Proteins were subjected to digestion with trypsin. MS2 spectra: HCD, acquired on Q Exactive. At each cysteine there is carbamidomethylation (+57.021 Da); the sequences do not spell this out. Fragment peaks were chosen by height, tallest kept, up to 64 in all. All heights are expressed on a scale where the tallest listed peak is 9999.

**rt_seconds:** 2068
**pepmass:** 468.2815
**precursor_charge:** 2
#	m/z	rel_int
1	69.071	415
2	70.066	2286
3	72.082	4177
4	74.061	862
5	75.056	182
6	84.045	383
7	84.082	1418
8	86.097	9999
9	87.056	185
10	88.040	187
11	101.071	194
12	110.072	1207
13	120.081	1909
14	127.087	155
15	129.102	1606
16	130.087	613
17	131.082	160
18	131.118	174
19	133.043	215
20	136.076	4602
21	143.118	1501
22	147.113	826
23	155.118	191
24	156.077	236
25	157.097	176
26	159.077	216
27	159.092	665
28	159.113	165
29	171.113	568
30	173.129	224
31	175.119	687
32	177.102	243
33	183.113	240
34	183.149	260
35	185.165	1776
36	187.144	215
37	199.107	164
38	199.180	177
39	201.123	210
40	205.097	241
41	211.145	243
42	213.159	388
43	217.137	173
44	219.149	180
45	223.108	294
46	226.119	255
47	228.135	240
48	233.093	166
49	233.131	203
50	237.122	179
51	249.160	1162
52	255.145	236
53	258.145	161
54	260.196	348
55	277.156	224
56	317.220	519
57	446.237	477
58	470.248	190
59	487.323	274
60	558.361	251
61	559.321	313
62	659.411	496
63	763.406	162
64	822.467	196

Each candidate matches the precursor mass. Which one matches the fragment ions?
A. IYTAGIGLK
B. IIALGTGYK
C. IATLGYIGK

Chosen: A (IYTAGIGLK). b and y ion matches: 8 for A, 2 for B and 3 for C.

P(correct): 99%
What each peak is: 147.113 y1 +K | 260.196 y2 +L | 317.220 y3 +G | 487.323 y5 +GI | 558.361 y6 +A | 659.411 y7 +T | 822.467 y8 +Y | 277.156 b2 +IY | 129.102 y1-H2O | 130.087 y1-NH3 | 249.160 a2 | 143.118 internal-GI-CO | 171.113 internal-GI | 228.135 internal-GIG | 74.061 immonium T | 84.082 immonium K-NH3 | 86.097 immonium L/I | 136.076 immonium Y